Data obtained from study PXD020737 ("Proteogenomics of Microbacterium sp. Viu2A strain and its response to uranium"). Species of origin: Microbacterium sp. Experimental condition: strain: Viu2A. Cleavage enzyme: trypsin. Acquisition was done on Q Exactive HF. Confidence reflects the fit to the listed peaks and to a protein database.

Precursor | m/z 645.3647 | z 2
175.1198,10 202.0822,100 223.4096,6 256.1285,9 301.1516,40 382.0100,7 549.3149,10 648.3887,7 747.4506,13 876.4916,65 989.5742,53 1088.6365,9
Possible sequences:
1) SNVIEVVNLFR (0.90)
2) SNVLEVVNLFR (0.05)
The I/L forms fit the peaks equally well.
Modifications: none
Formula: C58H96N16O17
Calculated monoisotopic mass: 1288.7139 Da
Error: +0.7 ppm
Share of listed intensity explained: 93%
Cleavages seen: 7 of 10
Observed mass: 1288.715 Da
Marked peaks, assuming the first:
175.1198,y1
202.0822,b2
301.1516,b3
549.3149,y4
648.3887,y5
747.4506,y6
876.4916,y7
989.5742,y8
1088.6365,y9